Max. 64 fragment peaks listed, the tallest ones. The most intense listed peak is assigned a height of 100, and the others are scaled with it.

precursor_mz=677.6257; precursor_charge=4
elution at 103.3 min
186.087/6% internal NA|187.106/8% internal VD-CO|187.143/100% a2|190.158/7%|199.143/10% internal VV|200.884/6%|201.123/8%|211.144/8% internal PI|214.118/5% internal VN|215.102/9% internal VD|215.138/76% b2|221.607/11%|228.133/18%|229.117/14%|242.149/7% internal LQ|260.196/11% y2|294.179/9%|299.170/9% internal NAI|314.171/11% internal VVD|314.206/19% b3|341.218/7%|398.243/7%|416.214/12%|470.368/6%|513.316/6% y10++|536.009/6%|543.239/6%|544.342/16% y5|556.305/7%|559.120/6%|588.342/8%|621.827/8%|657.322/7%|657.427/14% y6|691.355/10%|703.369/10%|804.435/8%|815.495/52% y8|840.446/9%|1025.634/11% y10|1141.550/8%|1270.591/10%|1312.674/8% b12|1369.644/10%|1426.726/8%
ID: TLVVDDAEIREALQEPIGTIVNAIK, probability 90%
Mods: none
Monoisotopic mass: 2706.4804 Da
Error: -2.5 ppm
Bonds covered: 8 of 24
Protein match: Cell shape-determining protein MreB (mreB, A0A0K2G8L5)
Taxon: Nitrospira moscoviensis
Observed mass: 2706.474 Da
Residues whose order the peaks leave open: T1-L2, V4-A12, L13-E15, P16-I17, G18-T19, V21-A23, I24-K25

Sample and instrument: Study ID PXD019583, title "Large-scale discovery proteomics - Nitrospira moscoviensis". The analysed material came from Nitrospira moscoviensis. Experimental condition: run type: fraction series; strain: M-1; genome: NZ_CP011801.1; material: cells; medium: NOB mineral salts medium with nitrite; setting: membrane bioreactor, steady state; extract: soluble protein fraction, high pH reversed-phase fractionated; fraction: high pH fraction 6. The peptides result from digestion with trypsin. Spectra were acquired on Q Exactive.